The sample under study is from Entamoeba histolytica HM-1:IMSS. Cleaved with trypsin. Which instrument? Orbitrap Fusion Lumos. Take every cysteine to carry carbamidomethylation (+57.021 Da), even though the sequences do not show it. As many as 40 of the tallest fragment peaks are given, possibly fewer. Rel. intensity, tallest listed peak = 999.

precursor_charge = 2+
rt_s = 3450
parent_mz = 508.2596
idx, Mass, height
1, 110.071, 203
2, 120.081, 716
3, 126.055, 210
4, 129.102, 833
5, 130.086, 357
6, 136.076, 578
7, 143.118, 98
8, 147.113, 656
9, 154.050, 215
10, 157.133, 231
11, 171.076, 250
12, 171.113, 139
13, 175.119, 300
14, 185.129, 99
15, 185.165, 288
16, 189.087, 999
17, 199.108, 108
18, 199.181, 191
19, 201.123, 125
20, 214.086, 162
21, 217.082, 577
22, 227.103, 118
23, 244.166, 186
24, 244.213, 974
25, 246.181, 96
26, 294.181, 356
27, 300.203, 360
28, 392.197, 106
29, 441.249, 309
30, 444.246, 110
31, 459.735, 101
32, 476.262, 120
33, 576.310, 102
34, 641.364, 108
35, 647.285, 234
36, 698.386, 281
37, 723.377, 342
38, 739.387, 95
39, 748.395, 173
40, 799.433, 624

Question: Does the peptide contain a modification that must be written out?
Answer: None.

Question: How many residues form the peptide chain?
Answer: A total of 9 residues.

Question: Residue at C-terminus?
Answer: The residue is lysine (K).

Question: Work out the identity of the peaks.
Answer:
ion	m/z
a2	189.087
y1-H2O	129.102
imm. F	120.081
y1	147.113
y7	799.433
b2	217.082
y1-NH3	130.086
y2	294.181
y3	441.249
y6	698.386
int SI	201.123
y5	641.364

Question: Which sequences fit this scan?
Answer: {"SETGSIFFK": "confident, 99%"}

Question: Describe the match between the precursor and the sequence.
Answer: Error in ppm: +2.4 (calculated m/z 508.2584).

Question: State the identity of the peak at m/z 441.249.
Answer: The annotation at m/z 441.249 is y3, which stands for the last 3 residues (FFK), charge 1+.

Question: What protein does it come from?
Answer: Ferric oxidoreductase domain-containing protein (EHI_170000, C4M1C2), residues 83 to 91.

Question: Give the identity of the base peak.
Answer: m/z 189.087, ion a2, the first 2 residues (SE), charge 1+, minus CO.